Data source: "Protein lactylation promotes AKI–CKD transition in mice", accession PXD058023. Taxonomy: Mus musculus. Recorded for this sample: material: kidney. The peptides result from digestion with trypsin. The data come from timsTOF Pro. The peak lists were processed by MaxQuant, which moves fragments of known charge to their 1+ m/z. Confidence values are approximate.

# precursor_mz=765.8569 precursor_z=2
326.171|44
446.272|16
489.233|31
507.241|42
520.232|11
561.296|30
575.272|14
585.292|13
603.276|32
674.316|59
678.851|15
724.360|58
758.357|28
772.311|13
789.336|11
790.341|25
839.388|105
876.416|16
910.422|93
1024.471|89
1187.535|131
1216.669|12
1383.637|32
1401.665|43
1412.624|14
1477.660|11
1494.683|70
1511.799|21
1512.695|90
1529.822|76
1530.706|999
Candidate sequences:
- EK(+86.04)YNADYDLSAR (fairly confident, 90%)
Mods: hydroxyisobutyrylation on K2
Theoretical neutral mass: 1529.6998 Da
Matched intensity: 82%
Bonds covered: 8 of 11
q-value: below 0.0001
Source protein: Metaxin-1 (Mtx1, P47802)
Peak annotations:
326.171|44 b2-H2O
446.272|16 y4
489.233|31 b3-H2O
507.241|42 b3
520.232|11 n/a
561.296|30 y5
575.272|14 n/a
585.292|13 n/a
603.276|32 b4-H2O
674.316|59 b5-H2O
678.851|15 n/a
724.360|58 y6
758.357|28 n/a
772.311|13 n/a
789.336|11 b6-H2O
790.341|25 b6-NH3
839.388|105 y7
876.416|16 n/a
910.422|93 y8
1024.471|89 y9
1187.535|131 y10
1216.669|12 n/a
1383.637|32 y11-H2O
1401.665|43 y11
1412.624|14 n/a
1477.660|11 n/a
1494.683|70 n/a
1511.799|21 n/a
1512.695|90 n/a
1529.822|76 n/a
1530.706|999 precursor